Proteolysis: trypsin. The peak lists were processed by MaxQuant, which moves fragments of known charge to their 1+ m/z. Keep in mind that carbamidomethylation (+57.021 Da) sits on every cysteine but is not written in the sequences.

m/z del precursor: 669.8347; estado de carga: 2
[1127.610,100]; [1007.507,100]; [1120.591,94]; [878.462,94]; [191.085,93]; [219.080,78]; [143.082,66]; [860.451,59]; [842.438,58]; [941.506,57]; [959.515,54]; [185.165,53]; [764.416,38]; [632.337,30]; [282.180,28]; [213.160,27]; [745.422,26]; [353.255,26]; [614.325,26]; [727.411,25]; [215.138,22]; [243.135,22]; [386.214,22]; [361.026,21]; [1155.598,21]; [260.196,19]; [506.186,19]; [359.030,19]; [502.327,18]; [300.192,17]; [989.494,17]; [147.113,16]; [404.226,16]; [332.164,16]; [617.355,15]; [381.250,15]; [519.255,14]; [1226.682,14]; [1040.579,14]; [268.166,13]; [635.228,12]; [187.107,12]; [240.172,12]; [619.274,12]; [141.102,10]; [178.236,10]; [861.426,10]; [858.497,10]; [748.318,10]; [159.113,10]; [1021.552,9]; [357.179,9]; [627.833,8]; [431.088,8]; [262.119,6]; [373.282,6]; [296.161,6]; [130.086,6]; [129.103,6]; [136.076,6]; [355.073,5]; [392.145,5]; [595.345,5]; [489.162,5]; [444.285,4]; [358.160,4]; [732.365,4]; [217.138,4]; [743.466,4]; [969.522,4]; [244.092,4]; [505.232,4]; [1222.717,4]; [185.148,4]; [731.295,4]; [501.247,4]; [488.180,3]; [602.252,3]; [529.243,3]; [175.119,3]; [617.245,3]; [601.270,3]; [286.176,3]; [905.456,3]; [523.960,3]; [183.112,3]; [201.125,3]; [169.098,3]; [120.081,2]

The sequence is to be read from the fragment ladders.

Precursor record: m/z 669.8347 | charge 2+ | neutral mass 1337.655 Da.

The y-ion series, read from the C-terminus, with a start of 19.018 (water plus a proton):
y1 147.113: +128.095 = K
y2 260.196: +113.083 = L/I
y3 373.282: +113.086 = L/I
y4 502.327: +129.045 = E
y5 617.355: +115.028 = D
y6 764.416: +147.061 = F
y7 878.462: +114.046 = N
y8 1007.507: +129.045 = E
y9 1120.591: +113.084 = L/I
MH+ minus the last y ion: 218.07 = maybe A + M(+15.99), or M + S; order not shown

b-ion series, N-terminus onward, starting at 1.007 (a proton):
b2 219.080: +218.073 = maybe A + M(+15.99), or M + S; order not shown
b3 332.164: +113.084 = L/I

Together the steps give <gap 218.073>LENFDELLK, with each open stretch written as its mass. Leu and Ile weigh the same, so both are written L.

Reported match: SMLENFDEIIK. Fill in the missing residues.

- SM: calculated 218.073, observed 218.073
Calculated mass 1337.654 Da; observed 1337.655 Da.

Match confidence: 0.99
Assigned peaks: 147.113 y1, 260.196 y2, 373.282 y3, 502.327 y4, 617.355 y5, 764.416 y6, 878.462 y7, 1007.507 y8, 1120.591 y9, 219.080 b2, 332.164 b3, 129.103 y1-18, 130.086 y1-17, 860.451 y7-18, 989.494 y8-18, 191.085 a2, 357.179 int(LEN), 358.160 int(DEI), 392.145 int(FDE), 505.232 int(FDEI), 506.186 int(ENFD), 120.081 Imm-F